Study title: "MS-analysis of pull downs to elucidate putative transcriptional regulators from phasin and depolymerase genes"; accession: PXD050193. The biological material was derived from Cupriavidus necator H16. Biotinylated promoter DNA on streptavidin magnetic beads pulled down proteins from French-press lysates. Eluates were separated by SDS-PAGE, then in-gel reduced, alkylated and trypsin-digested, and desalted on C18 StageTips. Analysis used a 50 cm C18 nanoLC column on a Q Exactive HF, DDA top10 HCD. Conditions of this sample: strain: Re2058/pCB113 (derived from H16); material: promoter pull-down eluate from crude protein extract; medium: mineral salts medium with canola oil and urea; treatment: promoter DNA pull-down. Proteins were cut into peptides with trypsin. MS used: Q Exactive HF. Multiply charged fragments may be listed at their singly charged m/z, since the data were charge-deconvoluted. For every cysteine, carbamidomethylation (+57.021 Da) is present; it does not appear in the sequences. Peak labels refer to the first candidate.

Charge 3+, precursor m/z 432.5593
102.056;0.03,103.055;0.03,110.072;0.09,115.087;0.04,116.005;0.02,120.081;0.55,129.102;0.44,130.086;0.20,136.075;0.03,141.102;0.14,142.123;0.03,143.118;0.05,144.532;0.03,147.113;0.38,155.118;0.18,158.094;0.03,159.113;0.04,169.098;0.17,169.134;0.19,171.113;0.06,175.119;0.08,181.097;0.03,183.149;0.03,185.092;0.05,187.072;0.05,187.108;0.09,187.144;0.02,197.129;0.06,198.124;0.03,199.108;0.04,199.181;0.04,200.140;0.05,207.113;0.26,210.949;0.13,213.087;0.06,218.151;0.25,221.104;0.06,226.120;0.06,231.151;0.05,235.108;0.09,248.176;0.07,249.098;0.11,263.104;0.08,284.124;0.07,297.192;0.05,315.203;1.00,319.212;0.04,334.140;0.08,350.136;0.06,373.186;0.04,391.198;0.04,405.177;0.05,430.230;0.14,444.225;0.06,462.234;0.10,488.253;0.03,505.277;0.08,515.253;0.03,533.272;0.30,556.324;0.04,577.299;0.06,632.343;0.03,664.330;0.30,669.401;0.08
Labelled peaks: 120.08: immonium F, 129.10: y1-H2O, 130.09: y1-NH3, 141.10: internal PA-CO, 143.12: internal AV-CO, 147.11: y1, 159.11: internal VS-CO, 169.10: internal PA, 171.11: internal AV, 185.09: internal DP-CO, 187.07: internal DA, 187.11: internal VS, 200.14: y2-H2O, 207.11: internal SF-CO, 213.09: internal DP, 218.15: y2, 235.11: internal SF, 248.18: a2, 263.10: internal FD, 284.12: internal DPA, 297.19: y3-H2O, 315.20: y3, 334.14: internal FDA, 350.14: internal SFD, 373.19: b3-H2O, 391.20: b3, 405.18: internal FDAA, 430.23: y4, 444.23: b4-H2O, 462.23: b4, 505.28: a5, 533.27: b5, 577.30: y5, 632.34: b6, 664.33: y6
Sequence: KFDAAVSFDPAK 99%
Chemical formula: C60H90N14O18 | Monoisotopic mass: 1294.6558 Da | Cleavages seen: 9 of 11